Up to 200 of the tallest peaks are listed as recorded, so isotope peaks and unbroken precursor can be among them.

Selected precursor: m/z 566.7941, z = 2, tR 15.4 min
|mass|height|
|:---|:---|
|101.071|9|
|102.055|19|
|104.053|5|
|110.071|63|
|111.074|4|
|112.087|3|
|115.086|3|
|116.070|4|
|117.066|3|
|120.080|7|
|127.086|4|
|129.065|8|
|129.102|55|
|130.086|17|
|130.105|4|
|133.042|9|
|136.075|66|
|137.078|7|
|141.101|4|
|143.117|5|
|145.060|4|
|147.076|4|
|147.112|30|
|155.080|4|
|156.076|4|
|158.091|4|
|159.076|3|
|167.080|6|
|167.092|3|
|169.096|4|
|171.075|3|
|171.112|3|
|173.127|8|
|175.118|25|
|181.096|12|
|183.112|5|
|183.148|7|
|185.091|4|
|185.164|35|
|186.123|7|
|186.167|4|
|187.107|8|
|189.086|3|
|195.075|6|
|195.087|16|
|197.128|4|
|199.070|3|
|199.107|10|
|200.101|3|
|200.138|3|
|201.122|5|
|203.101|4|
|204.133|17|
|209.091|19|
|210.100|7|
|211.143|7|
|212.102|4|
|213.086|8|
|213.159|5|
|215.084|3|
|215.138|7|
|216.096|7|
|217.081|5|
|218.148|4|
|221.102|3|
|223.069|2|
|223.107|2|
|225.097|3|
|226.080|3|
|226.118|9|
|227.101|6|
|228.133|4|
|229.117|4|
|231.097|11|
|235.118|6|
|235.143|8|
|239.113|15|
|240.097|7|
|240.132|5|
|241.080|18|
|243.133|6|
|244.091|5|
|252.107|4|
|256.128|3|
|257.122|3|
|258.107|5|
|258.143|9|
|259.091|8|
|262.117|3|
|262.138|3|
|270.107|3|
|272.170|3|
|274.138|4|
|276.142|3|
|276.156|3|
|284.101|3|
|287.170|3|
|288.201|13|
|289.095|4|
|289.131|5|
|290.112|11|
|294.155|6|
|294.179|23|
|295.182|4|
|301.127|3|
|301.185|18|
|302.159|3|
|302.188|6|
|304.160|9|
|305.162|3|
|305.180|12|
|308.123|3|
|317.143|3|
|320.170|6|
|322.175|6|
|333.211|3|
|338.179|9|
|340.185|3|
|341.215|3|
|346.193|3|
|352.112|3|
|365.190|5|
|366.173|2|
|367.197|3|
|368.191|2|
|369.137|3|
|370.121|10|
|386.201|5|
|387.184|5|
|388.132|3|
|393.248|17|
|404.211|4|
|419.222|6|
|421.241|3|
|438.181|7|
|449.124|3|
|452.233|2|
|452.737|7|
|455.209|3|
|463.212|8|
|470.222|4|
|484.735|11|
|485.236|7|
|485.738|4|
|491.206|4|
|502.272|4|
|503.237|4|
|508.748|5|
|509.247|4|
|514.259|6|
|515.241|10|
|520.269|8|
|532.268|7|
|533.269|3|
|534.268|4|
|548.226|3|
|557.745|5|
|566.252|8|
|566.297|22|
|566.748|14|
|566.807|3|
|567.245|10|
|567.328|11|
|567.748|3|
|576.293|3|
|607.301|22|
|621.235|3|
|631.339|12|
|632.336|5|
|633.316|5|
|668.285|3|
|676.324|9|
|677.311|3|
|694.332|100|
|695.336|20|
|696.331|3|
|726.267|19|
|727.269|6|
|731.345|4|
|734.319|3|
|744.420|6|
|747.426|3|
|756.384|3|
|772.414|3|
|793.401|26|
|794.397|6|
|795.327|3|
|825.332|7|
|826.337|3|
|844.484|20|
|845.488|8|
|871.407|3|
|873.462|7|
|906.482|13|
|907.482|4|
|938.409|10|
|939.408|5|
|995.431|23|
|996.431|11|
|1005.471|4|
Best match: EPLVSSTNTGK (99%)
Modifications: none
Molecular formula: C47H81N13O19
Theoretical neutral mass: 1131.5772 Da
Explained intensity: 28%
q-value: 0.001
Observed mass: 1131.574 Da
Fragment matches: a1 (102.055); y1-H2O (129.102); y1-NH3 (130.086); y1-H2O 13C (130.105); y1 (147.112); y2-H2O (186.123); y2-NH3 (187.107); a2 (199.107); y2 (204.133); b2-H2O (209.091); b2 (227.101); internal VSS-H2O (256.128); internal VSS (274.138); y3-H2O (287.170); y3 (305.180); internal TNT (317.143); b3-H2O (322.175); b3 (340.185); y4 (419.222); b4-H2O (421.241); y10++ (502.272); y5-NH3 (503.237); y5 (520.269); y6 (607.301); y7-H2O (676.324); y7-NH3 (677.311); y7 (694.332); y7 13C (695.336); y8 (793.401); y8 13C (794.397); y9 (906.482); y9 13C (907.482)

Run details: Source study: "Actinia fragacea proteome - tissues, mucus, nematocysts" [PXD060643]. This sample is of Actinia fragacea origin. Sample details: extract: SDT buffer protein extract, trypsin digest. For digestion, trypsin was used. These are HCD spectra acquired on Q Exactive HF.